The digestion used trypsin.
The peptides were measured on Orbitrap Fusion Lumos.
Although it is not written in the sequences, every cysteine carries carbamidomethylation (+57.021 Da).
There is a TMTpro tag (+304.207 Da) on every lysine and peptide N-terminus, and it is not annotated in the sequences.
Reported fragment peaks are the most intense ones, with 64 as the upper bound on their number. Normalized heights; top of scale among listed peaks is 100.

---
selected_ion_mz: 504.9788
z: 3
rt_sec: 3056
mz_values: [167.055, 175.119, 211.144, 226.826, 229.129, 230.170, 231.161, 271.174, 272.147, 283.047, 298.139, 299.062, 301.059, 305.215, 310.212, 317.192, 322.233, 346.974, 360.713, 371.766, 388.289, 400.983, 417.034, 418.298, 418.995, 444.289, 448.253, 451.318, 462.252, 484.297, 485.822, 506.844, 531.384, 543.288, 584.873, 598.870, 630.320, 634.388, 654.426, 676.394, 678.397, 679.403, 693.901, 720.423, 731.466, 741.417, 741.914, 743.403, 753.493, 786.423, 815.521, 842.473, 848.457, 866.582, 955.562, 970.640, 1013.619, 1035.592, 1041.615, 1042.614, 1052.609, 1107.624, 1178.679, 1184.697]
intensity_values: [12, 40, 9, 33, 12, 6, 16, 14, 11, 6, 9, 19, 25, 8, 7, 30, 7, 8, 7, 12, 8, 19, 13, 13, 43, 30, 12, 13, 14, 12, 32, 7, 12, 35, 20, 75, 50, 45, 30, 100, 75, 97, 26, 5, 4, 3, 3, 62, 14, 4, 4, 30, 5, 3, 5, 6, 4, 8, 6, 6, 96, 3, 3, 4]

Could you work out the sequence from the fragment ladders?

Given a precursor m/z of 504.9788 and a charge of 3+, the neutral mass equals 1511.915 Da.

y series from the C-terminal end, starting value H2O + H+ (19.018):
y1 175.119: +156.101 = R
y3 317.192: +142.073 = a gap consistent with A + A
y5 543.288: +226.096 = perhaps E + P (order unknown)
y6 630.320: +87.032 = S
y7 743.403: +113.083 = L/I
y8 842.473: +99.070 = V
y9 955.562: +113.089 = L/I
y10 1052.609: +97.047 = P
How far from the last y ion to MH+? 460.31 = R with the terminal +304.21

So far the sequence reads RPLVLS[226.096][142.073]R, with masses in place of the unread parts. Each L may be isoleucine.

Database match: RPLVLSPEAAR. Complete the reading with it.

PE accounts for the 226.096 gap (calc. 226.095).
AA accounts for the 142.073 gap (calc. 142.074).
The peptide's calculated mass is 1511.911 Da.

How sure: confident
What each peak is: y1 at 175.119 | y3 at 317.192 | y5 at 543.288 | y5++ at 272.147 | y6 at 630.320 | y7 at 743.403 | y8 at 842.473 | y9 at 955.562 | y10 at 1052.609 | b1++ at 231.161 | b6 at 970.640 | b6++ at 485.822 | b8++ at 598.870 | b9++ at 634.388 | y2-NH3 at 229.129 | b2-NH3++ at 271.174 | b3-NH3 at 654.426 | b4-NH3 at 753.493 | b5-NH3 at 866.582 | int(PL) at 211.144 | int(PEA) at 298.139 | int(PLV) at 310.212 | cleaved tag at 305.215